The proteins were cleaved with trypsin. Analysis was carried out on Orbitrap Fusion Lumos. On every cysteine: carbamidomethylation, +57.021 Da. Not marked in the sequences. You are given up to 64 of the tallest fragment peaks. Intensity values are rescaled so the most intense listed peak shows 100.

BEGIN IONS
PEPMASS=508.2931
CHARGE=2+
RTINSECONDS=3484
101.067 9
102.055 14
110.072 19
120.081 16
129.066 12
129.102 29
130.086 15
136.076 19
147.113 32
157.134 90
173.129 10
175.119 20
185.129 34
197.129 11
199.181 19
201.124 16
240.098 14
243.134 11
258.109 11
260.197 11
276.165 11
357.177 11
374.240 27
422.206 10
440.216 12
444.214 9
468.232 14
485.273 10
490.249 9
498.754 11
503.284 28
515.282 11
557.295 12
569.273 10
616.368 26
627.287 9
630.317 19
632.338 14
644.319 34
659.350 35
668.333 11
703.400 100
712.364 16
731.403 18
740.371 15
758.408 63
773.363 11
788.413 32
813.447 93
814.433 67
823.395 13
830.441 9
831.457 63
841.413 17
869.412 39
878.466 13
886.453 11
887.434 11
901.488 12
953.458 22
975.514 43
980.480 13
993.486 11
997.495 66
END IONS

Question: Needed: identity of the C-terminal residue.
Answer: K, lysine.

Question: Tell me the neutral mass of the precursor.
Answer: 1014.572 Da; that is (m/z − 1.00728) times 2.

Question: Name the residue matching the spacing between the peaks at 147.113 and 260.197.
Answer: The step is 113.084; leucine or isoleucine (L/I) has residue mass 113.084 and matches it.

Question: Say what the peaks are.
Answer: y1 (147.113), y2 (260.197), y3 (374.240), y4 (503.284), y5 (616.368), y6 (703.400), y7 (831.457), b2 (185.129), y1-18 (129.102), y1-17 (130.086), y4-18 (485.273), y7-18 (813.447), y7-17 (814.433), a2 (157.134), int LEN (357.177), imm. E (102.055)

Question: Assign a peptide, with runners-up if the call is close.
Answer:
1. ALQSLENLK [0.99]

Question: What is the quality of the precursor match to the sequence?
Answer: Expected m/z 508.2928; deviation +0.7 ppm.

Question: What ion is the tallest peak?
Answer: For m/z 703.400, the assignment is y6: the last 6 residues (SLENLK), charge 1+.

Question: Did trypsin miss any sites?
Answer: Zero.

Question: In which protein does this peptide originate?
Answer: 40S ribosomal protein S19 (g.37770, A0A1B6FS24, Cuerna arida), residues 103 to 111.